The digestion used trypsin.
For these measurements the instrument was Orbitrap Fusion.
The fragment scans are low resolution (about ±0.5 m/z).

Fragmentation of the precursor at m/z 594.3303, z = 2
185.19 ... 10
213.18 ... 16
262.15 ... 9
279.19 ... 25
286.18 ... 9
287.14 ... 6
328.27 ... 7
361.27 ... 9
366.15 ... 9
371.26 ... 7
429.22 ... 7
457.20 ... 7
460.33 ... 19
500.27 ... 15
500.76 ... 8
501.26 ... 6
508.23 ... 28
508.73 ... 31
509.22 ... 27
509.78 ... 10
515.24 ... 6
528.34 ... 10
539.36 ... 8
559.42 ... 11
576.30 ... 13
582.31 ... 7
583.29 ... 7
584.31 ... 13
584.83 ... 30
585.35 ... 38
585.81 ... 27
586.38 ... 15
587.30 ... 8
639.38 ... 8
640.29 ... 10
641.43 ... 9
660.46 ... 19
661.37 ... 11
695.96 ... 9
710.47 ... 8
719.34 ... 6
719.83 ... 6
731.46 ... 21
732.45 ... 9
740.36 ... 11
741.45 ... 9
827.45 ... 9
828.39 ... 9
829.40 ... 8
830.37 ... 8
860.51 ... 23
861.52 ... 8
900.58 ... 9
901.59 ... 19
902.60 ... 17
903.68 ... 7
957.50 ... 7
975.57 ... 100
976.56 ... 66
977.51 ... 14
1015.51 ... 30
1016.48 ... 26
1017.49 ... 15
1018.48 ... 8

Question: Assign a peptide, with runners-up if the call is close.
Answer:
  VLDEATVVVDK (confidence 99%)

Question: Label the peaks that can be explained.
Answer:
a2	185.19
b2	213.18
y2	262.15
b3	328.27
y3	361.27
a4	429.22
b4	457.20
y4	460.33
a5	500.27
b5	528.34
y5	559.42
precursor-H2O 2+	585.35
y6	660.46
y6 isotope	661.37
b7-H2O	710.47
y7	731.46
y7 isotope	732.45
b8	827.45
y8	860.51
y8 isotope	861.52
y9-H2O	957.50
y9	975.57
y9 isotope	976.56

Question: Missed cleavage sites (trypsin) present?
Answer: There are none.

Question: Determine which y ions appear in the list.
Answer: y2, y3, y4, y5, y6, y7, y8 and y9.